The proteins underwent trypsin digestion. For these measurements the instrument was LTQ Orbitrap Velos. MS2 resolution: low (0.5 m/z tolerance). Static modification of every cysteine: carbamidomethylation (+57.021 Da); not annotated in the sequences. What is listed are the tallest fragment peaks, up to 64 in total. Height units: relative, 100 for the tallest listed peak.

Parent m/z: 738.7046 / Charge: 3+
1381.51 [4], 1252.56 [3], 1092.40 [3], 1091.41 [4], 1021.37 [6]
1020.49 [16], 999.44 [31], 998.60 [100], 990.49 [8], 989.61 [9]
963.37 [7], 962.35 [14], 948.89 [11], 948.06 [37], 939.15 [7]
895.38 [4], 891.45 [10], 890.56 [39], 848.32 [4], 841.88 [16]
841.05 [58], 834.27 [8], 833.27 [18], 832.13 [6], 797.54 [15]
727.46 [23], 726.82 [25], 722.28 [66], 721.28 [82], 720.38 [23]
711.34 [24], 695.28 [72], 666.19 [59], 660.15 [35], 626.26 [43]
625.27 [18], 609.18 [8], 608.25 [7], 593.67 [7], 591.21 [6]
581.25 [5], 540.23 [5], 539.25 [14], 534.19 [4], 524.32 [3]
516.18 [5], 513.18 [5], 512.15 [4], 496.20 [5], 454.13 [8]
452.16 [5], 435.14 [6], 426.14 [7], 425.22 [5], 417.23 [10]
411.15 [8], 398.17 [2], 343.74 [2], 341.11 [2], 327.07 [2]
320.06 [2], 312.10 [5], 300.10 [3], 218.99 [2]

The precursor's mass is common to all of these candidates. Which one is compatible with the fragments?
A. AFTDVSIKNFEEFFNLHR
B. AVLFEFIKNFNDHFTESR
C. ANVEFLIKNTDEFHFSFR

Option A: AFTDVSIKNFEEFFNLHR.

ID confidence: 0.99
Peak identities:
b2: 218.99
y2: 312.10
b3: 320.06
y5++: 343.74
y6++ or b4-H2O: 417.23
y3: 425.22
b4: 435.14
b5-H2O: 516.18
b5: 534.19
y4: 539.25
y4 isotope: 540.23
y16+++: 666.19
y12++: 797.54
y6: 833.27
y6 isotope: 834.27
y13++: 841.05
y14++: 890.56
b15++: 895.38
y15++: 948.06
y7: 962.35
y7 isotope: 963.37
y16-H2O++: 989.61
y16++: 998.60
b17++: 1020.49
y8: 1091.41
y8 isotope: 1092.40
b11: 1252.56
b12: 1381.51